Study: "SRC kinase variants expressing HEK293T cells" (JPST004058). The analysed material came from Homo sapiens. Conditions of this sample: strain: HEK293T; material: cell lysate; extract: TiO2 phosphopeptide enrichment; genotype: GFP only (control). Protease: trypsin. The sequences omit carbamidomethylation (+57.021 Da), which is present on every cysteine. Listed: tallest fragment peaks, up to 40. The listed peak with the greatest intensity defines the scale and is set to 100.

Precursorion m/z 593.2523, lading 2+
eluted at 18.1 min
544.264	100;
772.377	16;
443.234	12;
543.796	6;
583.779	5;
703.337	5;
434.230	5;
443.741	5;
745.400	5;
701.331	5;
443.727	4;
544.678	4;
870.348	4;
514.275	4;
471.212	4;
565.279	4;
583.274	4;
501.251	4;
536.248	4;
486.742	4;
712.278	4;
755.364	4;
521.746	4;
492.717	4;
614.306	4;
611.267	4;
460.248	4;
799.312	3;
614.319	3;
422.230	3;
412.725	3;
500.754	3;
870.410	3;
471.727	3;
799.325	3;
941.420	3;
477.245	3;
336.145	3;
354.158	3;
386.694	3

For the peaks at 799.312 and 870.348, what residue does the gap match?
Observed difference: 71.036. Matching residue: alanine (A). Residue mass: 71.037.

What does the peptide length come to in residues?
A total of 10 residues.

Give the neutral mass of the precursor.
Evaluating 2 × (m/z − 1.00728) gives 1184.490 Da.

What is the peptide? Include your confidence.
SDIASHFS[Phospho]NK
Probability correct: 98%

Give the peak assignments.
ion	m/z
p-H3PO4++	544.264
y7-H3PO4	772.377
y8-H3PO4++	443.234
y6-H3PO4	701.331
y7	870.348
b9-H3PO4++	471.212
y9-H3PO4++ 13C	501.251
y5	712.278
y5-H3PO4	614.306
b6	611.267
y6	799.312
y9-H3PO4++	500.754
b9-H3PO4	941.420
y4-H3PO4	477.245
y7-H3PO4++	386.694

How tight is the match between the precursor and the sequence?
Error in ppm: +3.1 (calculated m/z 593.2504).

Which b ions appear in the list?
b6.

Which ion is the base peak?
You are looking at p-H3PO4++ at m/z 544.264, which corresponds to the whole peptide after loss of phosphoric acid.

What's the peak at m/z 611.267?
Ion b6 is the peak at m/z 611.267: the first 6 residues (SDIASH), charge 1+.